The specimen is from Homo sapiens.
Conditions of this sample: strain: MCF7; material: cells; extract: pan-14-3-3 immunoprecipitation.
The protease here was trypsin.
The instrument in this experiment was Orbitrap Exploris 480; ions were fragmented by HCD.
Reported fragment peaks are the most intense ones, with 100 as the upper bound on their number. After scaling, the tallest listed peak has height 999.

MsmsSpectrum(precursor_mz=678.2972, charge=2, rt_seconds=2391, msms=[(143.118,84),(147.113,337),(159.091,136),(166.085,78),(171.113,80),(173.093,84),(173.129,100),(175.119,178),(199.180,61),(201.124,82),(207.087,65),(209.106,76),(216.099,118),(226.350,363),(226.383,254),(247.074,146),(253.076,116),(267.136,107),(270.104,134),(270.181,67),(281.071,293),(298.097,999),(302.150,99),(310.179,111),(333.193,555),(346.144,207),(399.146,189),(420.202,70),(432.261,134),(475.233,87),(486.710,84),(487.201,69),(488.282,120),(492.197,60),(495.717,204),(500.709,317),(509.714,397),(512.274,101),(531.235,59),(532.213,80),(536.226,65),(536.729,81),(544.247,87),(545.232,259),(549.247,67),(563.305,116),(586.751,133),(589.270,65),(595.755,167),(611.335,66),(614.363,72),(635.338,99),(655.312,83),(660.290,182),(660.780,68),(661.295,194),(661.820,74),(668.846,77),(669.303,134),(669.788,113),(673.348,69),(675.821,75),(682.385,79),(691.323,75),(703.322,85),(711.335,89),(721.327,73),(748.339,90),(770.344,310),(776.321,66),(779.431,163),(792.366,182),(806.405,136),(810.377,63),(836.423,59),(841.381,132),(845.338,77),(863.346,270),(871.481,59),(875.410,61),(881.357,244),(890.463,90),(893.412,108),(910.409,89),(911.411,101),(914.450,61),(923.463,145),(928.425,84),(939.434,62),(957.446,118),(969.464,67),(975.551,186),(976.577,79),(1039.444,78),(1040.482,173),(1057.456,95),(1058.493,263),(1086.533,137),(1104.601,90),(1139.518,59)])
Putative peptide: C[Carbamidomethyl]HTFTFSHATF
Match probability: 0.99
Formula: C62H82N16O17S; Error: +2.5 ppm; Matched intensity: 35%; Backbone bonds with an ion: 7 of 10; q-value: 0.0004; Taxon: Homo sapiens; Measured neutral mass: 1354.580 Da; Termini: one end was not made by the enzyme; Residues whose order the peaks leave open: C1-H2, T5-S7
Peaks accounted for: 166.085 = y1+, 267.136 = y2+, 270.104 = a2+, 298.097 = b2+, 399.146 = b3+, 475.233 = y4+, 500.709 = b8-H2O++, 509.714 = b8++, 536.226 = b9-H2O++, 536.729 = b9-H2O++ M+1, 544.247 = y5-H2O+, 545.232 = b9++, 586.751 = b10-H2O++, 589.270 = y10-H2O++, 595.755 = b10++, 669.788 = precursor-NH3++, 691.323 = y6-H2O+, 776.321 = b6-H2O+, 792.366 = y7-H2O+, 810.377 = y7+, 863.346 = b7-H2O+, 881.357 = b7+, 939.434 = y8-H2O+, 957.446 = y8+, 1040.482 = y9-H2O+, 1058.493 = y9+